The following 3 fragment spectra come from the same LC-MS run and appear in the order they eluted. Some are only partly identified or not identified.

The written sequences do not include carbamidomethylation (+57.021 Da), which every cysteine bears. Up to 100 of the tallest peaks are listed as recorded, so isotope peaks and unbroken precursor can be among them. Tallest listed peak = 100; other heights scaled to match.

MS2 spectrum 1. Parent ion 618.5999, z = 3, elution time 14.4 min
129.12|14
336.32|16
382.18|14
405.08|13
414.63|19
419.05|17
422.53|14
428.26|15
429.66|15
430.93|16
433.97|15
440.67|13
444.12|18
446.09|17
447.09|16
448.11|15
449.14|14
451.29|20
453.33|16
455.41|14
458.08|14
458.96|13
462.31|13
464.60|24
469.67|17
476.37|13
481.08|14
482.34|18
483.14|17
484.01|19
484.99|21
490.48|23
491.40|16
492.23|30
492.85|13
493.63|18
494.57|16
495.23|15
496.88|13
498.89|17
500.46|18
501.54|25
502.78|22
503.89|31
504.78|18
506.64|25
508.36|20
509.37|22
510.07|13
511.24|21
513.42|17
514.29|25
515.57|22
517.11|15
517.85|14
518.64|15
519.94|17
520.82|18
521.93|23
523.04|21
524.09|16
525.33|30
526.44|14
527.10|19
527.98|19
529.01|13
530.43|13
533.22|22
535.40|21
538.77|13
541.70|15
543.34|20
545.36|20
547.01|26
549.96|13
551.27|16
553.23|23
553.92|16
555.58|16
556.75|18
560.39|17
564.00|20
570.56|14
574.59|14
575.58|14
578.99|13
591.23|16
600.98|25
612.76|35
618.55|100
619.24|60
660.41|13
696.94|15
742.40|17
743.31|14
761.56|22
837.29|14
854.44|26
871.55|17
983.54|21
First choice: QREEQAEPDGTEEADK, carrying a sodium ion in place of a proton (+21.982 Da) at an undetermined site
Certainty: 0.90
Precursor neutral mass: 1852.778 Da
Interpreted peaks: y4 at 462.31 | y9 at 983.54 | y9++ at 492.23 | y10++ at 556.75 | b4 at 543.34 | b6 at 742.40 | b8++ at 484.99 | b12++ at 696.94 | b13++ at 761.56

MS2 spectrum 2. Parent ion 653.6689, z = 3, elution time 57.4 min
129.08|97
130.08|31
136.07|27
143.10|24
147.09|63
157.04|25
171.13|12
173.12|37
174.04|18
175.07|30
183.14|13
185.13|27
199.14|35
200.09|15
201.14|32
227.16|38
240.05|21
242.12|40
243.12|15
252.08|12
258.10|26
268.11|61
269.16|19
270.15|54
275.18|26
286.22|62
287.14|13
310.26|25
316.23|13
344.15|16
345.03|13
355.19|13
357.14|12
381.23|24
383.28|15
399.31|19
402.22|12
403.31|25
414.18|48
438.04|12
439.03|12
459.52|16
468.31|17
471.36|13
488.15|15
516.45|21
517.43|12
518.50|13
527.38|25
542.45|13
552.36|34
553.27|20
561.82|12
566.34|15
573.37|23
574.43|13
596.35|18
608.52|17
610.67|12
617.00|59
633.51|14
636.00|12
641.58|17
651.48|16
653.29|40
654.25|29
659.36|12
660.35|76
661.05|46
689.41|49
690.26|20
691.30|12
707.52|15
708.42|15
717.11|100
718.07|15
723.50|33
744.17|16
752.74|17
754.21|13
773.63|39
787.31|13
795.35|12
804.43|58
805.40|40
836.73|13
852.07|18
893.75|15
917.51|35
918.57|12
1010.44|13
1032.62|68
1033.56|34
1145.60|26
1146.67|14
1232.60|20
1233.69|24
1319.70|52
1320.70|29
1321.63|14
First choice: GAEK[+27.9949]LLSSLDIDHNQYK
Certainty: 0.80
Lower-ranked matches: [+27.9949]-GAEKLLSSLDIDHNQYK - 0.05
Too few site-determining ions to place the modification firmly.
Precursor neutral mass: 1957.985 Da
Interpreted peaks, assuming the first: y1 at 147.09 | y2 at 310.26 | y4 at 552.36 | y5 at 689.41 | y6 at 804.43 | y7 at 917.51 | y7++ at 459.52 | y8 at 1032.62 | y9 at 1145.60 | y9++ at 573.37 | y10 at 1232.60 | y10++ at 617.00 | y11 at 1319.70 | y11++ at 660.35 | y12++ at 717.11 | y13++ at 773.63 | b2 at 129.08 | b3 at 258.10 | b4 at 414.18 | b5 at 527.38 | b12++ at 636.00 | imm(Y) at 136.07 | y5 iso1 at 690.26 | y7 iso1 at 918.57 | y8 iso1 at 1033.56 | y9 iso1 at 1146.67 | y11 iso1 at 1320.70

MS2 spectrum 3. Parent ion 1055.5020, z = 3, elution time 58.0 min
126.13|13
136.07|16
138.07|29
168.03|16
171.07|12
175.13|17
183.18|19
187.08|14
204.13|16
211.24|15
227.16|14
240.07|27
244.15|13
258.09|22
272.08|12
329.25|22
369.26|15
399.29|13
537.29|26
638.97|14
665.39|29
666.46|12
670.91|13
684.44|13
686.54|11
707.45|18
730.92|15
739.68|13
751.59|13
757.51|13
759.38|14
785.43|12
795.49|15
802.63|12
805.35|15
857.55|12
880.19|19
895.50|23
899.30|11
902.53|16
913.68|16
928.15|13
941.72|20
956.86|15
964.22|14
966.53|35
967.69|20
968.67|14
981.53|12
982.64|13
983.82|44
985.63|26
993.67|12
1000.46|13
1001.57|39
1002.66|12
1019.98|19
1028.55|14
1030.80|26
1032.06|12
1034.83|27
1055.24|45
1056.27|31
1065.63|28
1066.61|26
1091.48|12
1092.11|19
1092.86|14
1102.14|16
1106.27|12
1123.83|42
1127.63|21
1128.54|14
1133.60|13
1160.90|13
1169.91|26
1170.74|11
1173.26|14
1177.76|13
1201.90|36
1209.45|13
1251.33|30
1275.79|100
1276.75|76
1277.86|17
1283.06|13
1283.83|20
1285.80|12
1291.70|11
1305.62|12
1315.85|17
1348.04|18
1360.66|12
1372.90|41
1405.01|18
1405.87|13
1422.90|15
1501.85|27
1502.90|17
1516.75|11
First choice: VSAVNEYGVGEPYEM[+15.9949]PEPIVATEQPAPPR and a sodium ion in place of a proton (+21.982 Da), position not fixed by the fragments
Certainty: 0.75
Lower-ranked matches: VSAVNEYGVGEPYEMP[+15.9949]EPIVATEQPAPPR and a sodium ion in place of a proton (+21.982 Da), position not fixed by the fragments - 0.05; VSAVNEYGVGEP[+15.9949]YEMPEPIVATEQPAPPR and a sodium ion in place of a proton (+21.982 Da), position not fixed by the fragments - 0.05
Too few site-determining ions to place the modification firmly.
Precursor neutral mass: 3163.484 Da
Interpreted peaks, assuming the first: y1 at 175.13 | y2 at 272.08 | y3 at 369.26 | y5 at 537.29 | y6 at 665.39 | y8 at 895.50 | y9 at 966.53 | y10 at 1065.63 | y12 at 1275.79 | y14 at 1501.85 | y14++ at 751.59 | y20++ at 1123.83 | y21++ at 1173.26 | y22++ at 1201.90 | y23++ at 1283.06 | b2 at 187.08 | b3 at 258.09 | b14 at 1516.75 | b24-H2O++ at 1305.62 | a4 at 329.25 | imm(Y) at 136.07 | y6 iso1 at 666.46 | y9 iso1 at 967.69 | y12 iso1 at 1276.75 | y14 iso1 at 1502.90

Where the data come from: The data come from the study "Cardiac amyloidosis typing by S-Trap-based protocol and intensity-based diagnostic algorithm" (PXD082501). The sample material stems from Homo sapiens. Conditions of this sample: material: endomyocardial biopsy, amyloid-rich microdissected area; clinical group: cardiac amyloidosis; extract: S-Trap tryptic digest. The digestion used trypsin. The instrument was Orbitrap Fusion, and the fragmentation method was HCD. MS2 resolution: low (0.5 m/z tolerance).